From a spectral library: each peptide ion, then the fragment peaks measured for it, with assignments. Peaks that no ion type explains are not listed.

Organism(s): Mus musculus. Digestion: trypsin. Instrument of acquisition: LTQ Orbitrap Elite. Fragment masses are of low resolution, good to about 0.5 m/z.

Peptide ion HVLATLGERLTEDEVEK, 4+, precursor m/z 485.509
258.2/44[y2-H2O] 435.8/119[y11 3+] 504.4/178[y4] 522.4/107[b5 or b14 3+] 555.5/107[b15 3+] 624.3/123[y10 2+] 652.8/999[y11 2+] 709.3/113[y12 2+ or b13-H2O 2+]
Match probability: 0.98

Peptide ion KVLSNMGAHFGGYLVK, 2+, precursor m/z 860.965
636.4/184[y6] 637.3/68[y6 isotope] 673.5/166[b6] 682.0/145[b13 2+ or y13-H2O 2+] 691.0/122[y13 2+] 730.5/83[b7] 738.5/458[b14 2+ or y14-H2O 2+] 747.5/448[y14 2+] 783.4/285[y7] 784.6/150[y7 isotope]
788.2/999[b15 2+ or y15-H2O 2+] 797.2/419[y15 2+] 801.6/110[b8] 852.2/222[prec-H2O 2+] 903.5/135[y8-NH3] 920.5/170[y8 or b9-H2O] 938.6/124[b9] 991.6/93[y9] 1048.6/250[y10] 1049.6/163[y10 isotope]
1085.6/133[b10] 1179.6/116[y11] 1180.8/87[y11 isotope] 1293.6/75[y12] 1380.8/181[y13] 1381.9/129[y13 isotope] 1476.9/78[y14-NH3]
Match probability: 0.99

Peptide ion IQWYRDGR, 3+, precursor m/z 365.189
225.1/42[b2-NH3] 232.1/52[y2] 242.2/99[b2] 333.8/41[y5 2+] 347.2/36[y3] 426.9/999[y6 2+] 490.9/458[y7 2+]
Match probability: 0.99

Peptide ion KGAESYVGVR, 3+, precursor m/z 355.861
240.2/93[b3-NH3] 274.2/196[y2] 331.1/80[y3] 349.9/999[prec-H2O 3+]
Match probability: 0.90